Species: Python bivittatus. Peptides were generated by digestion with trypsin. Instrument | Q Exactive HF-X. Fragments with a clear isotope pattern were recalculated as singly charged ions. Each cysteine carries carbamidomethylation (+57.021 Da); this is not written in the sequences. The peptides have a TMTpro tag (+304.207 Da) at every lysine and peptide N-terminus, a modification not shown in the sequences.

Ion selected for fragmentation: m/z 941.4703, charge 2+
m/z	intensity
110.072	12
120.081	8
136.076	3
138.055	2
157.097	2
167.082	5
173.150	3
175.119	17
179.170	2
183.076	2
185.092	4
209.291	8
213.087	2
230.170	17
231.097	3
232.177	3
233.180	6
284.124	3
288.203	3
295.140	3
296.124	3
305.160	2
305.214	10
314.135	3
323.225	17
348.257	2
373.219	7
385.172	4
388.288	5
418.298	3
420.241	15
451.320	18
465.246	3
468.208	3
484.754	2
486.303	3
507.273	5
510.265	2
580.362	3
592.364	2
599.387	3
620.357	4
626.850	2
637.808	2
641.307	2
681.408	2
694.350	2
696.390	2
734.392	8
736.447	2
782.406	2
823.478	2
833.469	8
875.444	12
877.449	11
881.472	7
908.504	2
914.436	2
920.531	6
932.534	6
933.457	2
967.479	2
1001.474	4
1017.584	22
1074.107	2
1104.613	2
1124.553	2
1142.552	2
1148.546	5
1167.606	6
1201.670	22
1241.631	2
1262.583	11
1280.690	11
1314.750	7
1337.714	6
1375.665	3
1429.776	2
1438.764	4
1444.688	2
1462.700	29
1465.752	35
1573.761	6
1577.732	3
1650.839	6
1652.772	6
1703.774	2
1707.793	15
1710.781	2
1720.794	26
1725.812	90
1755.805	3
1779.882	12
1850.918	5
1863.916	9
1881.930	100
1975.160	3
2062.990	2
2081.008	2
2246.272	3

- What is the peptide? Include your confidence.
  #1 DSINFSSSVMTSFR: confident, 99%

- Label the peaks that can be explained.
  y1 (175.119) | y4 (510.265) | y5 (641.307) | y8 (914.436) | y9 (1001.474) | y10 (1148.546) | y11 (1262.583) | y12 (1375.665) | y13 (1462.700) | b1 (420.241) | b2 (507.273) | b3 (620.357) | b5 (881.472) | b9 (1241.631) | y2-NH3 (305.160) | y13-H2O (1444.688) | b8-H2O (1124.553) | a3 (592.364) | p (1881.930) | F immonium (120.081) | cleaved tag (305.214)

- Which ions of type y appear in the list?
  y1, y4, y5, y8, y9, y10, y11, y12 and y13.

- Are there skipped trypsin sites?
  Count: 0.

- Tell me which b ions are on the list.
  b1, b2, b3, b5 and b9.